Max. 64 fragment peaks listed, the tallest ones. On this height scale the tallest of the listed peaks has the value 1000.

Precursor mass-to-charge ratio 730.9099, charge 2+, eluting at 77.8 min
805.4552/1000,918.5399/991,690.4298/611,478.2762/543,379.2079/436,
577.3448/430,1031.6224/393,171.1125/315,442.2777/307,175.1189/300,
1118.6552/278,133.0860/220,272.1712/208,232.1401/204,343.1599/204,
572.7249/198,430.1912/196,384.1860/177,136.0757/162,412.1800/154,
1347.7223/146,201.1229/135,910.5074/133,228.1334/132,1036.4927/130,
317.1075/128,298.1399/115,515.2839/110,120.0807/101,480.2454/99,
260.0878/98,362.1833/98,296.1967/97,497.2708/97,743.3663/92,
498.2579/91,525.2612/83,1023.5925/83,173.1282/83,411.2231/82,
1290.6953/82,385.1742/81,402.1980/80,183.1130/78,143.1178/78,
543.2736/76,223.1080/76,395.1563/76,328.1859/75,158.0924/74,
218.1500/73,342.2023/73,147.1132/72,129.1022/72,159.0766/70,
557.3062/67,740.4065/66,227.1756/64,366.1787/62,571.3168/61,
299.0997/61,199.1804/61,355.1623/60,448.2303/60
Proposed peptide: LGGN[Deamidated]SLLDLVVFGR
Reliability: almost certain, 99%
Runners-up: none close
Modifications: deamidation on N4; Molecular formula: C66H109N17O20; Backbone bonds with an ion: 13 of 13
Peak assignments:
805.46 → y_7
918.54 → y_8
690.43 → y_6
478.28 → y_4
379.21 → y_3
577.34 → y_5
1031.62 → y_9
171.11 → b_2
175.12 → y_1
1118.66 → y_10
232.14 → y_2
343.16 → b_4
430.19 → b_5
412.18 → b_5-H2O
1347.72 → y_13
201.12 → internal-SL
228.13 → b_3
317.11 → internal-GGN[Deamidated]S
515.28 → a_6
120.08 → F immonium
260.09 → internal-GN[Deamidated]S
362.18 → y_3-NH3
525.26 → b_6-H2O
173.13 → internal-SL-CO
1290.70 → y_12
402.20 → a_5
183.11 → internal-SL-H2O
143.12 → a_2
543.27 → b_6
328.19 → internal-DLV
158.09 → y_1-NH3
342.20 → internal-LLD
227.18 → internal-LL
199.18 → internal-LL-CO

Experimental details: The sample was digested using trypsin. Spectra were acquired by HCD fragmentation; the instrument was Q Exactive HF.